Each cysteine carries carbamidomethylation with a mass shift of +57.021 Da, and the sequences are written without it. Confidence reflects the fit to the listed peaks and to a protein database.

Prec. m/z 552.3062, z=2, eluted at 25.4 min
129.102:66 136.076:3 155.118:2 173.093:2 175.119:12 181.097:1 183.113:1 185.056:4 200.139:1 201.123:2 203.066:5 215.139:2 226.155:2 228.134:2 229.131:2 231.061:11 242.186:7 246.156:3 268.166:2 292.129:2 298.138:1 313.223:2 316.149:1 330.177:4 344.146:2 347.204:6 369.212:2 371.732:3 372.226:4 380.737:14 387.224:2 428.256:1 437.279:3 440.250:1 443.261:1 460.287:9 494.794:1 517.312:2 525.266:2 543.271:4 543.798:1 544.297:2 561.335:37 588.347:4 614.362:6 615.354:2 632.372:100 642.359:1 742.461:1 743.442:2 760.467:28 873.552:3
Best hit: DDLKATLTAR, almost certain, 99%
Modifications: none
Molecular formula: C46H82N14O17
Calculated monoisotopic mass: 1102.5982 Da
Mass error: -0.4 ppm
Share of listed intensity explained: 72%
Residues whose order the peaks leave open: none
Assigned peaks:
129.102 66 ?
136.076 3 ?
155.118 2 ?
173.093 2 int AT
175.119 12 y1
181.097 1 ?
183.113 1 ?
185.056 4 ?
200.139 1 int KA
201.123 2 ?
203.066 5 a2
215.139 2 int TL
226.155 2 ?
228.134 2 ?
229.131 2 y2-NH3
231.061 11 b2
242.186 7 int LK
246.156 3 y2
268.166 2 ?
292.129 2 ?
298.138 1 ?
313.223 2 int LKA
316.149 1 a3
330.177 4 y3-NH3
344.146 2 b3
347.204 6 y3
369.212 2 ?
371.732 3 y7-H2O++
372.226 4 y7-NH3++
380.737 14 y7++
387.224 2 int ATLT
428.256 1 ?
437.279 3 y8++
440.250 1 ?
443.261 1 y4-NH3
460.287 9 y4
494.794 1 y9++
517.312 2 ?
525.266 2 b5-H2O
543.271 4 ?
543.798 1 parent-NH3++
544.297 2 ?
561.335 37 y5
588.347 4 ?
614.362 6 y6-H2O
615.354 2 ?
632.372 100 y6
642.359 1 ?
742.461 1 y7-H2O
743.442 2 y7-NH3
760.467 28 y7
873.552 3 y8

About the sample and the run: Recorded for this sample: run type: standard. Peptide fragmentation: HCD. Material: synthetic peptides.